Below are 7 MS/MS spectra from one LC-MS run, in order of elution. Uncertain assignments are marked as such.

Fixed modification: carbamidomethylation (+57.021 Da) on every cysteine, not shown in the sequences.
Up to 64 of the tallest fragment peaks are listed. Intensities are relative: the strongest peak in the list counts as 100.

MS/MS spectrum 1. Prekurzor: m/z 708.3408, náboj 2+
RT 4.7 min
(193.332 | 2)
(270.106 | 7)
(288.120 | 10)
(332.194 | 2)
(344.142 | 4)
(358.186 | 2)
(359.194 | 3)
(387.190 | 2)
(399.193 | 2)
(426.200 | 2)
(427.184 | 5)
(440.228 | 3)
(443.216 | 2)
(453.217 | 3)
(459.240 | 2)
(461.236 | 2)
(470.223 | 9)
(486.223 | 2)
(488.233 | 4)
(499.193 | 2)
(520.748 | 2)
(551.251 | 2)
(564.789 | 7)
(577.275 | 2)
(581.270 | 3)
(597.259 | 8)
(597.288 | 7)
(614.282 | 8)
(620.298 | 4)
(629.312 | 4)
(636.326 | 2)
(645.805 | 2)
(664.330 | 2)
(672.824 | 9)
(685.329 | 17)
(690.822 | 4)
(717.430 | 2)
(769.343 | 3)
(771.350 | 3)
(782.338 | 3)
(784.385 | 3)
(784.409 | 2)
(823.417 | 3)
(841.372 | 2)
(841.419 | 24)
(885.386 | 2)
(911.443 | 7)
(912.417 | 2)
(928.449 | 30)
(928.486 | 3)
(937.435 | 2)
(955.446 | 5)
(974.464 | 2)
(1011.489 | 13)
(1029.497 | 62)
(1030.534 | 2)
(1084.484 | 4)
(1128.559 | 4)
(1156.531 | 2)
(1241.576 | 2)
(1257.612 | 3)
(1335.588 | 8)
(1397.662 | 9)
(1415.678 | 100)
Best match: no peptide assigned

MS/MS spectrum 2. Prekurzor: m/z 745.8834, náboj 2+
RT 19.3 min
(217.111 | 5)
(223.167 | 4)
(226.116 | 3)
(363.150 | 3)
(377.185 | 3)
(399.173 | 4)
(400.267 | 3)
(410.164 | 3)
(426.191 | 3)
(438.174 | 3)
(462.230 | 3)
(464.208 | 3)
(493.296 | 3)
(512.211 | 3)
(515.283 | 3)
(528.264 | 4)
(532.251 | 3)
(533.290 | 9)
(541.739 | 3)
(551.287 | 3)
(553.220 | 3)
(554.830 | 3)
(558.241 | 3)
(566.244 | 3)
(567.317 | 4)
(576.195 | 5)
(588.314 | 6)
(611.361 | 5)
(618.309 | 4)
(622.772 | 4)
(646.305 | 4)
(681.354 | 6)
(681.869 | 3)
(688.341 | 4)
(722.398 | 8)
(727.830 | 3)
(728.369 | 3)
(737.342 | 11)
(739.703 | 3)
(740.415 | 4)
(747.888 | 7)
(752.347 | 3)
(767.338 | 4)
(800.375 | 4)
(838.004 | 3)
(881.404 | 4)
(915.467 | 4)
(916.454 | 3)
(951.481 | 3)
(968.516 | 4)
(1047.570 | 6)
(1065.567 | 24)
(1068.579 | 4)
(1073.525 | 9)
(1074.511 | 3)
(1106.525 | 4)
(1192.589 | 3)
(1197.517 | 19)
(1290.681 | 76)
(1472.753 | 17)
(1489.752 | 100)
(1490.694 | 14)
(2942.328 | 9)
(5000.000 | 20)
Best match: EAPQPLDEPNRPK
Assignment confidence: high, 95%
Formula: C64H103N19O22; Calculated monoisotopic mass: 1489.7525 Da
Fragment annotation:
(217.111 | 5) (?)
(223.167 | 4) (?)
(226.116 | 3) (?)
(363.150 | 3) (?)
(377.185 | 3) (?)
(399.173 | 4) (?)
(400.267 | 3) (y3)
(410.164 | 3) (?)
(426.191 | 3) (b4)
(438.174 | 3) (?)
(462.230 | 3) (?)
(464.208 | 3) (?)
(493.296 | 3) (?)
(512.211 | 3) (?)
(515.283 | 3) (?)
(528.264 | 4) (?)
(532.251 | 3) (?)
(533.290 | 9) (y9²⁺)
(541.739 | 3) (?)
(551.287 | 3) (?)
(553.220 | 3) (?)
(554.830 | 3) (?)
(558.241 | 3) (?)
(566.244 | 3) (?)
(567.317 | 4) (?)
(576.195 | 5) (?)
(588.314 | 6) (y10-H2O²⁺)
(611.361 | 5) (y5)
(618.309 | 4) (?)
(622.772 | 4) (?)
(646.305 | 4) (?)
(681.354 | 6) (y12²⁺)
(681.869 | 3) (?)
(688.341 | 4) (?)
(722.398 | 8) (y6-H2O)
(727.830 | 3) (?)
(728.369 | 3) (?)
(737.342 | 11) (?)
(739.703 | 3) (?)
(740.415 | 4) (y6)
(747.888 | 7) (?)
(752.347 | 3) (?)
(767.338 | 4) (?)
(800.375 | 4) (?)
(838.004 | 3) (?)
(881.404 | 4) (?)
(915.467 | 4) (?)
(916.454 | 3) (?)
(951.481 | 3) (y8-NH3)
(968.516 | 4) (y8)
(1047.570 | 6) (y9-H2O)
(1065.567 | 24) (y9)
(1068.579 | 4) (?)
(1073.525 | 9) (?)
(1074.511 | 3) (?)
(1106.525 | 4) (?)
(1192.589 | 3) (?)
(1197.517 | 19) (?)
(1290.681 | 76) (y11)
(1472.753 | 17) (?)
(1489.752 | 100) (?)
(1490.694 | 14) (?)
(2942.328 | 9) (?)
(5000.000 | 20) (?)

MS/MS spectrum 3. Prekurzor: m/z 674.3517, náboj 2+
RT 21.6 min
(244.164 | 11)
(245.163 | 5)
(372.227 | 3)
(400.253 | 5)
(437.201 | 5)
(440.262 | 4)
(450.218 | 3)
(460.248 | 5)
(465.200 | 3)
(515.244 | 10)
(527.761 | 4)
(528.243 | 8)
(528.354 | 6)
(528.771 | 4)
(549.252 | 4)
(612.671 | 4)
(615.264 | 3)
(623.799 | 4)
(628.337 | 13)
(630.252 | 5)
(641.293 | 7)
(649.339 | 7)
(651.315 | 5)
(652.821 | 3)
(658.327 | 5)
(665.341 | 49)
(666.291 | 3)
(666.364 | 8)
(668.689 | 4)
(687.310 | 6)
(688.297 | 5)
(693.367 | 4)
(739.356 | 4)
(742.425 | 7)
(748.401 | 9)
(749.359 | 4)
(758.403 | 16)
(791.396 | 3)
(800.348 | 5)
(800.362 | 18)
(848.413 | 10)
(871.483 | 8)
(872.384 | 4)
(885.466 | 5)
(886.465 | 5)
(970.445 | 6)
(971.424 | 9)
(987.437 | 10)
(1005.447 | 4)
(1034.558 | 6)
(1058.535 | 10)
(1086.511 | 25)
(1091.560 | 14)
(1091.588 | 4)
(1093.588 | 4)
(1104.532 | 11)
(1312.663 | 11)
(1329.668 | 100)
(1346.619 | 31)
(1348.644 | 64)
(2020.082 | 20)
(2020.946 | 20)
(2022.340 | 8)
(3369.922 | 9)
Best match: QQGYLDDKGVPK
Assignment confidence: very high, 99%
Formula: C59H94N16O20; Calculated monoisotopic mass: 1346.6830 Da
Fragment annotation:
(244.164 | 11) (y2)
(245.163 | 5) (?)
(372.227 | 3) (?)
(400.253 | 5) (y4)
(437.201 | 5) (?)
(440.262 | 4) (?)
(450.218 | 3) (?)
(460.248 | 5) (?)
(465.200 | 3) (?)
(515.244 | 10) (?)
(527.761 | 4) (?)
(528.243 | 8) (?)
(528.354 | 6) (y5)
(528.771 | 4) (?)
(549.252 | 4) (?)
(612.671 | 4) (?)
(615.264 | 3) (?)
(623.799 | 4) (?)
(628.337 | 13) (?)
(630.252 | 5) (?)
(641.293 | 7) (?)
(649.339 | 7) (?)
(651.315 | 5) (?)
(652.821 | 3) (?)
(658.327 | 5) (?)
(665.341 | 49) (prec-H2O²⁺)
(666.291 | 3) (?)
(666.364 | 8) (?)
(668.689 | 4) (?)
(687.310 | 6) (b6-H2O)
(688.297 | 5) (b6-NH3)
(693.367 | 4) (?)
(739.356 | 4) (?)
(742.425 | 7) (?)
(748.401 | 9) (?)
(749.359 | 4) (?)
(758.403 | 16) (y7)
(791.396 | 3) (?)
(800.348 | 5) (?)
(800.362 | 18) (?)
(848.413 | 10) (?)
(871.483 | 8) (y8)
(872.384 | 4) (?)
(885.466 | 5) (?)
(886.465 | 5) (?)
(970.445 | 6) (?)
(971.424 | 9) (?)
(987.437 | 10) (b9-H2O)
(1005.447 | 4) (b9)
(1034.558 | 6) (y9)
(1058.535 | 10) (?)
(1086.511 | 25) (b10-H2O)
(1091.560 | 14) (y10)
(1091.588 | 4) (?)
(1093.588 | 4) (?)
(1104.532 | 11) (b10)
(1312.663 | 11) (?)
(1329.668 | 100) (?)
(1346.619 | 31) (?)
(1348.644 | 64) (?)
(2020.082 | 20) (?)
(2020.946 | 20) (?)
(2022.340 | 8) (?)
(3369.922 | 9) (?)

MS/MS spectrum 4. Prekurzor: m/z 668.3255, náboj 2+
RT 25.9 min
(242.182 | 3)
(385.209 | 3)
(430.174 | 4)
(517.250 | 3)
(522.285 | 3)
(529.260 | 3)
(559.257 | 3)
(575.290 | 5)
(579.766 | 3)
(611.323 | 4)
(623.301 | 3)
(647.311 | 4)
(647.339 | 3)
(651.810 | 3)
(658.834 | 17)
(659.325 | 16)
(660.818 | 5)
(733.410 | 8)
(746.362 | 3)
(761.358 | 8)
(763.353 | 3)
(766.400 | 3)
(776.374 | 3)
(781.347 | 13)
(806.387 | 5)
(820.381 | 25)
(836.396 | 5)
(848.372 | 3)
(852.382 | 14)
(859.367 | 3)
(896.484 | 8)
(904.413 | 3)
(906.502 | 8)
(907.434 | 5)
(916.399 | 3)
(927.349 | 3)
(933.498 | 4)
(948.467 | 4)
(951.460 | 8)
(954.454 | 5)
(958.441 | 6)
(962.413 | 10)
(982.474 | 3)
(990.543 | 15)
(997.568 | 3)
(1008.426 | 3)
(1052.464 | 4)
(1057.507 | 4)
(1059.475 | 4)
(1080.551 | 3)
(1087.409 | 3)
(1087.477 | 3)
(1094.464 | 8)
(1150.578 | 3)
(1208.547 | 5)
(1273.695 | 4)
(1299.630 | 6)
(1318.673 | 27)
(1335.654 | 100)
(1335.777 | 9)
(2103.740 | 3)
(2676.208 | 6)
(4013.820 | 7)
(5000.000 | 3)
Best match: KLSMDNANWEK
Assignment confidence: low, 50%
Runners-up: something else - low, 50%
Fragment annotation:
(242.182 | 3) (b2)
(385.209 | 3) (?)
(430.174 | 4) (?)
(517.250 | 3) (?)
(522.285 | 3) (?)
(529.260 | 3) (?)
(559.257 | 3) (y4-NH3)
(575.290 | 5) (b5)
(579.766 | 3) (?)
(611.323 | 4) (?)
(623.301 | 3) (?)
(647.311 | 4) (y5)
(647.339 | 3) (?)
(651.810 | 3) (?)
(658.834 | 17) (?)
(659.325 | 16) (prec-H2O²⁺)
(660.818 | 5) (?)
(733.410 | 8) (?)
(746.362 | 3) (?)
(761.358 | 8) (y6)
(763.353 | 3) (?)
(766.400 | 3) (?)
(776.374 | 3) (?)
(781.347 | 13) (?)
(806.387 | 5) (?)
(820.381 | 25) (?)
(836.396 | 5) (?)
(848.372 | 3) (?)
(852.382 | 14) (?)
(859.367 | 3) (y7-NH3)
(896.484 | 8) (?)
(904.413 | 3) (?)
(906.502 | 8) (?)
(907.434 | 5) (?)
(916.399 | 3) (?)
(927.349 | 3) (?)
(933.498 | 4) (?)
(948.467 | 4) (?)
(951.460 | 8) (?)
(954.454 | 5) (?)
(958.441 | 6) (?)
(962.413 | 10) (?)
(982.474 | 3) (?)
(990.543 | 15) (?)
(997.568 | 3) (?)
(1008.426 | 3) (?)
(1052.464 | 4) (?)
(1057.507 | 4) (?)
(1059.475 | 4) (?)
(1080.551 | 3) (?)
(1087.409 | 3) (?)
(1087.477 | 3) (?)
(1094.464 | 8) (y9)
(1150.578 | 3) (?)
(1208.547 | 5) (?)
(1273.695 | 4) (?)
(1299.630 | 6) (?)
(1318.673 | 27) (?)
(1335.654 | 100) (?)
(1335.777 | 9) (?)
(2103.740 | 3) (?)
(2676.208 | 6) (?)
(4013.820 | 7) (?)
(5000.000 | 3) (?)

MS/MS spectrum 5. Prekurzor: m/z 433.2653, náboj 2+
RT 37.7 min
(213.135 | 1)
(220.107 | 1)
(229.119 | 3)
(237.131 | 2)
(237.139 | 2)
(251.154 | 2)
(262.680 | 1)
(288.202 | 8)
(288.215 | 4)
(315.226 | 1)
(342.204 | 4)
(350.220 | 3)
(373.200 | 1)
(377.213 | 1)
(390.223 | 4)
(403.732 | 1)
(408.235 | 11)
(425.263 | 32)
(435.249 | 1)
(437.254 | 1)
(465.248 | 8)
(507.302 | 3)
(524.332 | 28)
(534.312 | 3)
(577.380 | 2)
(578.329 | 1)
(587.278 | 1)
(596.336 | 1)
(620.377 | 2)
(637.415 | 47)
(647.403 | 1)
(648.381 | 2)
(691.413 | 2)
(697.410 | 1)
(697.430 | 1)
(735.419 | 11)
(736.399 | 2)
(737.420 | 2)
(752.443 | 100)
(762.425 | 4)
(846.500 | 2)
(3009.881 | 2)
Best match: IDLVHLR
Assignment confidence: high, 95%
Formula: C39H68N12O10; Calculated monoisotopic mass: 864.5181 Da
Fragment annotation:
(213.135 | 1) (?)
(220.107 | 1) (?)
(229.119 | 3) (b2)
(237.131 | 2) (?)
(237.139 | 2) (?)
(251.154 | 2) (?)
(262.680 | 1) (?)
(288.202 | 8) (y2)
(288.215 | 4) (?)
(315.226 | 1) (?)
(342.204 | 4) (b3)
(350.220 | 3) (internal-LVH)
(373.200 | 1) (?)
(377.213 | 1) (?)
(390.223 | 4) (?)
(403.732 | 1) (?)
(408.235 | 11) (y3-NH3)
(425.263 | 32) (y3)
(435.249 | 1) (?)
(437.254 | 1) (?)
(465.248 | 8) (internal-DLVH)
(507.302 | 3) (y4-NH3)
(524.332 | 28) (y4)
(534.312 | 3) (?)
(577.380 | 2) (?)
(578.329 | 1) (b5)
(587.278 | 1) (?)
(596.336 | 1) (?)
(620.377 | 2) (?)
(637.415 | 47) (y5)
(647.403 | 1) (?)
(648.381 | 2) (?)
(691.413 | 2) (b6)
(697.410 | 1) (?)
(697.430 | 1) (?)
(735.419 | 11) (y6-NH3)
(736.399 | 2) (?)
(737.420 | 2) (?)
(752.443 | 100) (y6)
(762.425 | 4) (?)
(846.500 | 2) (?)
(3009.881 | 2) (?)

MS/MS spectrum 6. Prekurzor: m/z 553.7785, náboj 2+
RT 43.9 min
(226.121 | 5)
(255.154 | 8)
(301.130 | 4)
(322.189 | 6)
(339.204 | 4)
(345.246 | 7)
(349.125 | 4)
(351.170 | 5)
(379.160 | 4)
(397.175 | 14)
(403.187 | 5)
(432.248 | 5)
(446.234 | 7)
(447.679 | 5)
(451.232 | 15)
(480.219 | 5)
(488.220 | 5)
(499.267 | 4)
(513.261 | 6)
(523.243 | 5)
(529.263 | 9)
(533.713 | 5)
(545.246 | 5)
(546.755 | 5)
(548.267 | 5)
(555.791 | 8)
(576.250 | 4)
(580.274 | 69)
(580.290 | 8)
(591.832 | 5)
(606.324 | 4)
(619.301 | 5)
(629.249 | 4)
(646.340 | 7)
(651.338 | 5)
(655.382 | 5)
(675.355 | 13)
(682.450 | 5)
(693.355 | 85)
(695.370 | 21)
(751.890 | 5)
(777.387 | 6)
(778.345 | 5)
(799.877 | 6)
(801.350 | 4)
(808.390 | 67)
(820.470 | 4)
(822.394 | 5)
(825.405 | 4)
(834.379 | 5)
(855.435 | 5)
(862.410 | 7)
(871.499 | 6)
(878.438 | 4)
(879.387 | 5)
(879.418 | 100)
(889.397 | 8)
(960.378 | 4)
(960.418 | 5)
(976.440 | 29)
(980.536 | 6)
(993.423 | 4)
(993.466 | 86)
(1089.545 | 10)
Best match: INADLEEFR
Assignment confidence: very high, 99%
Formula: C48H75N13O17; Calculated monoisotopic mass: 1105.5404 Da
Fragment annotation:
(226.121 | 5) (?)
(255.154 | 8) (?)
(301.130 | 4) (?)
(322.189 | 6) (y2)
(339.204 | 4) (?)
(345.246 | 7) (?)
(349.125 | 4) (?)
(351.170 | 5) (?)
(379.160 | 4) (?)
(397.175 | 14) (b4-NH3)
(403.187 | 5) (?)
(432.248 | 5) (?)
(446.234 | 7) (?)
(447.679 | 5) (?)
(451.232 | 15) (y3)
(480.219 | 5) (?)
(488.220 | 5) (?)
(499.267 | 4) (?)
(513.261 | 6) (?)
(523.243 | 5) (?)
(529.263 | 9) (?)
(533.713 | 5) (?)
(545.246 | 5) (?)
(546.755 | 5) (?)
(548.267 | 5) (?)
(555.791 | 8) (?)
(576.250 | 4) (?)
(580.274 | 69) (y4)
(580.290 | 8) (?)
(591.832 | 5) (?)
(606.324 | 4) (?)
(619.301 | 5) (?)
(629.249 | 4) (?)
(646.340 | 7) (?)
(651.338 | 5) (?)
(655.382 | 5) (?)
(675.355 | 13) (y5-H2O)
(682.450 | 5) (?)
(693.355 | 85) (y5)
(695.370 | 21) (?)
(751.890 | 5) (?)
(777.387 | 6) (?)
(778.345 | 5) (?)
(799.877 | 6) (?)
(801.350 | 4) (?)
(808.390 | 67) (y6)
(820.470 | 4) (?)
(822.394 | 5) (?)
(825.405 | 4) (?)
(834.379 | 5) (?)
(855.435 | 5) (?)
(862.410 | 7) (y7-NH3)
(871.499 | 6) (?)
(878.438 | 4) (?)
(879.387 | 5) (?)
(879.418 | 100) (y7)
(889.397 | 8) (?)
(960.378 | 4) (?)
(960.418 | 5) (?)
(976.440 | 29) (y8-NH3)
(980.536 | 6) (?)
(993.423 | 4) (?)
(993.466 | 86) (y8)
(1089.545 | 10) (?)

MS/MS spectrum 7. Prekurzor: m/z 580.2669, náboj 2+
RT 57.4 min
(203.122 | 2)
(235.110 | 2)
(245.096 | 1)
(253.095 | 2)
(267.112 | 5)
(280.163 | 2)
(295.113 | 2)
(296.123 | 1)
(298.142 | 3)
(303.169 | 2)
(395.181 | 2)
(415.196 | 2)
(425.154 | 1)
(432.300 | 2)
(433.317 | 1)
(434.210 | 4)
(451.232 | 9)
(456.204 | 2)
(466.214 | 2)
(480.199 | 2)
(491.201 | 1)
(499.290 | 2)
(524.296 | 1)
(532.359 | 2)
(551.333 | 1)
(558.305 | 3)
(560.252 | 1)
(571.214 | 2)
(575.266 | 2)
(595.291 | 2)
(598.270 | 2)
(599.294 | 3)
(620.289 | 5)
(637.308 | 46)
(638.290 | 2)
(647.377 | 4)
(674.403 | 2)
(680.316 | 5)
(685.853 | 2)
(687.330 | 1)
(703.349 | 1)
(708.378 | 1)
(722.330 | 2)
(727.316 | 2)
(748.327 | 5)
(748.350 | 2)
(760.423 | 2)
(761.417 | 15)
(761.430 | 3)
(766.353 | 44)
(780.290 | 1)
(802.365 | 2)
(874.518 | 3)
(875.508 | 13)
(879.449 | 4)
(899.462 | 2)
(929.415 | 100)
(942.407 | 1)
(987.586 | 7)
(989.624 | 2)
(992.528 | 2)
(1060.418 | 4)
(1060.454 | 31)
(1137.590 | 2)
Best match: VMYEWFER
Assignment confidence: high, 95%
Formula: C55H74N12O14S; Calculated monoisotopic mass: 1158.5168 Da
Fragment annotation:
(203.122 | 2) (a2)
(235.110 | 2) (?)
(245.096 | 1) (?)
(253.095 | 2) (?)
(267.112 | 5) (?)
(280.163 | 2) (?)
(295.113 | 2) (internal-MY)
(296.123 | 1) (?)
(298.142 | 3) (?)
(303.169 | 2) (?)
(395.181 | 2) (?)
(415.196 | 2) (?)
(425.154 | 1) (?)
(432.300 | 2) (?)
(433.317 | 1) (?)
(434.210 | 4) (?)
(451.232 | 9) (y3)
(456.204 | 2) (y6-H2O²⁺)
(466.214 | 2) (?)
(480.199 | 2) (?)
(491.201 | 1) (?)
(499.290 | 2) (?)
(524.296 | 1) (?)
(532.359 | 2) (?)
(551.333 | 1) (?)
(558.305 | 3) (?)
(560.252 | 1) (?)
(571.214 | 2) (?)
(575.266 | 2) (?)
(595.291 | 2) (?)
(598.270 | 2) (?)
(599.294 | 3) (?)
(620.289 | 5) (y4-NH3)
(637.308 | 46) (y4)
(638.290 | 2) (?)
(647.377 | 4) (?)
(674.403 | 2) (?)
(680.316 | 5) (?)
(685.853 | 2) (?)
(687.330 | 1) (?)
(703.349 | 1) (?)
(708.378 | 1) (?)
(722.330 | 2) (?)
(727.316 | 2) (?)
(748.327 | 5) (?)
(748.350 | 2) (y5-H2O)
(760.423 | 2) (?)
(761.417 | 15) (?)
(761.430 | 3) (?)
(766.353 | 44) (y5)
(780.290 | 1) (?)
(802.365 | 2) (?)
(874.518 | 3) (?)
(875.508 | 13) (?)
(879.449 | 4) (?)
(899.462 | 2) (?)
(929.415 | 100) (y6)
(942.407 | 1) (?)
(987.586 | 7) (?)
(989.624 | 2) (?)
(992.528 | 2) (?)
(1060.418 | 4) (?)
(1060.454 | 31) (y7)
(1137.590 | 2) (?)

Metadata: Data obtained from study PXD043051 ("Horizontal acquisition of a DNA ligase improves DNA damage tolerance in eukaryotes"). The sample was prepared from Adineta vaga. Peptides were produced with trypsin as the protease. These spectra were measured on timsTOF Pro.